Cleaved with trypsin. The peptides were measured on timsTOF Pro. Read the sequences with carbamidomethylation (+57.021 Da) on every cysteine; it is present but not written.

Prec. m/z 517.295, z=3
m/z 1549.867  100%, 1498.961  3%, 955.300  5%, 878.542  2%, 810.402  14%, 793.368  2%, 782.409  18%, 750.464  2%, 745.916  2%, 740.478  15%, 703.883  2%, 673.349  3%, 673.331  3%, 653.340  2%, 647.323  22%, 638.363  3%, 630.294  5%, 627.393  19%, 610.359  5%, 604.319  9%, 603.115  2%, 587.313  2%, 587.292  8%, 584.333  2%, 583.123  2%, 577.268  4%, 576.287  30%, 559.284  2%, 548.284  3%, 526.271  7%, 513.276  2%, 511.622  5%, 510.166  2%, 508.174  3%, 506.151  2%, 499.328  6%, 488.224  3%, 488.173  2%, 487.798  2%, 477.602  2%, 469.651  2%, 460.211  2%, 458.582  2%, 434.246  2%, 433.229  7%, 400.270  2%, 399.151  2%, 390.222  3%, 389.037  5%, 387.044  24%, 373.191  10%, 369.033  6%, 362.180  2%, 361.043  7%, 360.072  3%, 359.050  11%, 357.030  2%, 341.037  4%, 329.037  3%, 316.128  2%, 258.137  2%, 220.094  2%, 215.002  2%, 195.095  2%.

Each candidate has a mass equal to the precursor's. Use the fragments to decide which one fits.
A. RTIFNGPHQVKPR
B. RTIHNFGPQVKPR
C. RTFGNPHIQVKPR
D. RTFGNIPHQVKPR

C, RTFGNPHIQVKPR.

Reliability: confident, 99%
Peak identities:
- precursor, 1549.867
- b5, 576.287
- y5, 627.393
- a7, 782.409
- y6, 740.478
- b7, 810.402
- b9++, 526.271
- y4, 499.328
- precursor-NH3+++, 511.622
- y5-NH3, 610.359
- b6, 673.349
- y11-NH3++, 638.363
- y3, 400.270
- y8++, 487.798
- b7-NH3, 793.368